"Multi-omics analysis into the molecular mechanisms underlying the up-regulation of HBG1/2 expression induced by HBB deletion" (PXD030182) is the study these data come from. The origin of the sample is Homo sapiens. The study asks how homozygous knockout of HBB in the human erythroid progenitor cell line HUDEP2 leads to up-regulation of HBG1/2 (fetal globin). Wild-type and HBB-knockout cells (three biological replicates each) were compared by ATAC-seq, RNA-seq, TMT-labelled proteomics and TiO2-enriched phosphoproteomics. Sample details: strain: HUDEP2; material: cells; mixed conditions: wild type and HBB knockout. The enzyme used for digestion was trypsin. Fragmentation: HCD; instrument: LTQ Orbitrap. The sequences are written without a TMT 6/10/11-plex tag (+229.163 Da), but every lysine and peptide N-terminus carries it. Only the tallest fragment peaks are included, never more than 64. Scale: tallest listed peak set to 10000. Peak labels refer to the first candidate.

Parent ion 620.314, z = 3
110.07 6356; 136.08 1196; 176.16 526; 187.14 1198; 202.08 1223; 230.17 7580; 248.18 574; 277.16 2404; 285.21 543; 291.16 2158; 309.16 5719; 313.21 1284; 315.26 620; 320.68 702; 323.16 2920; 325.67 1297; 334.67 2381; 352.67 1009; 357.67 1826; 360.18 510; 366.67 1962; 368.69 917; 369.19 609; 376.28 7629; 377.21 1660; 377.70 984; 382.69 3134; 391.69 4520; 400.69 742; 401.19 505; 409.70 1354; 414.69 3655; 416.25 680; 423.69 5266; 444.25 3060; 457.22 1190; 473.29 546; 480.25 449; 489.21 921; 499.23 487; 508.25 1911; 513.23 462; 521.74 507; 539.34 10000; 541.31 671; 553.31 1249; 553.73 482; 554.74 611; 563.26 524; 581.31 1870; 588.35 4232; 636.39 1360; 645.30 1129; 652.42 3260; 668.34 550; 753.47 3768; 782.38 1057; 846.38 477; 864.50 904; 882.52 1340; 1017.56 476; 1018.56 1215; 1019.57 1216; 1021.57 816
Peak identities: y1 +K (376.28); y2 +Y (539.34); y3 +L (652.42); y4 +T (753.47); y5 +E (882.52); b1 +M(+15.99) (377.21); b2 +M (508.25); b3 +H (645.30); b3²⁺ (323.16); b4²⁺ +S (366.67); b5 +N (846.38); b5²⁺ (423.69); b6²⁺ +M (489.21); b7²⁺ +E (553.73); y5-H2O (864.50); b2-CH4SO (444.25); b3-CH4SO (581.31); b4-CH4SO (668.34); b4-H2O²⁺ (357.67); b5-CH4SO (782.38); b5-H2O²⁺ (414.69); a2 (480.25); internal SN (202.08); Imm-H (110.07); Imm-Y (136.08); intact tag (230.17)
Putative peptide: M(+15.99)MHSNMETLYK (98%)
PTMs: oxidation on M1 | Elemental formula: C74[13C]8H133N17[15N]2O23S3 | Monoisotopic mass: 1857.9193 Da | Share of listed intensity explained: 59% | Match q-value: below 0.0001 | Organism: Homo sapiens